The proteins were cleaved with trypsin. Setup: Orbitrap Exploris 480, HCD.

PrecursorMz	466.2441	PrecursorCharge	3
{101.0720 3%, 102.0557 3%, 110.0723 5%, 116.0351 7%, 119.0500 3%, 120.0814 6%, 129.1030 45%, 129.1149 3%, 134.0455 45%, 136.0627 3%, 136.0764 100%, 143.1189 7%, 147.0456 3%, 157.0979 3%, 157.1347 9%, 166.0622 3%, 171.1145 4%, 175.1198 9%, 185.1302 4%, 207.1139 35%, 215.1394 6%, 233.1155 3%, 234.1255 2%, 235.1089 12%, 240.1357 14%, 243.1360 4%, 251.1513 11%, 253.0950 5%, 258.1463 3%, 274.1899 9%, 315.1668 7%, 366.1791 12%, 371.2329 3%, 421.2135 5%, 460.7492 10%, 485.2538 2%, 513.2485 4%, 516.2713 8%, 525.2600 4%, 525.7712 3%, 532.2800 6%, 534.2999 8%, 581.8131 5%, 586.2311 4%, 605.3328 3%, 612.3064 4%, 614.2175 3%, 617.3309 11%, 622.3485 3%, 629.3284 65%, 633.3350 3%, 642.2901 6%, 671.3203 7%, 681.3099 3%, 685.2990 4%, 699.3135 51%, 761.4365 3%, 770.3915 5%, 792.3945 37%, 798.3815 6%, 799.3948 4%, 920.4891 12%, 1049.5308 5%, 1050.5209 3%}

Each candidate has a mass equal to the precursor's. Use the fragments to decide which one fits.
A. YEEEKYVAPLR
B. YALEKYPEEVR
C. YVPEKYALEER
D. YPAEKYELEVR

Best fit: B

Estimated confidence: 0.99
Identified fragments: {"136.0764": "Imm-Y", "629.3284": "y5+", "792.3945": "y6+", "207.1139": "a2+", "240.1357": "int EK-H2O", "920.4891": "y7+", "235.1089": "b2+", "617.3309": "y10++", "460.7492": "y7++", "274.1899": "y2+", "157.1347": "int AL-CO", "175.1198": "y1+", "315.1668": "y5++", "532.2800": "y4+", "215.1394": "int LE-CO", "581.8131": "y9++", "1049.5308": "y8+", "421.2135": "int EKY", "243.1360": "int LE", "185.1302": "int AL", "612.3064": "y5-NH3+", "258.1463": "int EK", "605.3328": "b5+", "102.0557": "Imm-E", "129.1149": "Imm-R", "371.2329": "int LEK"}